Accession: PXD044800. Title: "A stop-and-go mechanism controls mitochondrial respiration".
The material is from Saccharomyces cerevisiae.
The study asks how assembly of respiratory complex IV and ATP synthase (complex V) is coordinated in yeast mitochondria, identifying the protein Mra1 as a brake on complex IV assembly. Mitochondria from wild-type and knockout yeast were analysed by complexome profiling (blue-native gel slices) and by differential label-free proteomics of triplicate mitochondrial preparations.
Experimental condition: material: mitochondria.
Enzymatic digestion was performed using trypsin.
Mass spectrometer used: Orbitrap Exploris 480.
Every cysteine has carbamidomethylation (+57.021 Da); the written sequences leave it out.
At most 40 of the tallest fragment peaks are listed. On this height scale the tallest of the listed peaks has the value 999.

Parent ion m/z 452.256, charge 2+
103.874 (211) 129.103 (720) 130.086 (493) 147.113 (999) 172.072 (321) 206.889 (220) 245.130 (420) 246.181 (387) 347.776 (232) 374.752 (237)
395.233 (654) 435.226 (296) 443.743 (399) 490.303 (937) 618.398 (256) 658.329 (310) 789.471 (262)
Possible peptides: {"NGNKPFVK": 0.99}
Modifications: none
Calculated mass: 902.4974 Da
Share of listed intensity explained: 84%
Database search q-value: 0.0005
Organism: Saccharomyces cerevisiae
Precursor neutral mass: 902.497 Da
Residues the ladder does not order: P5-F6
Assigned peaks: y1 at 147.113, y2 at 246.181, y4 at 490.303, y5 at 618.398, y7 at 789.471, y7++ at 395.233, b2 at 172.072, b6 at 658.329, y1-H2O at 129.103, y1-NH3 at 130.086, precursor-NH3++ at 443.743, internal PF at 245.130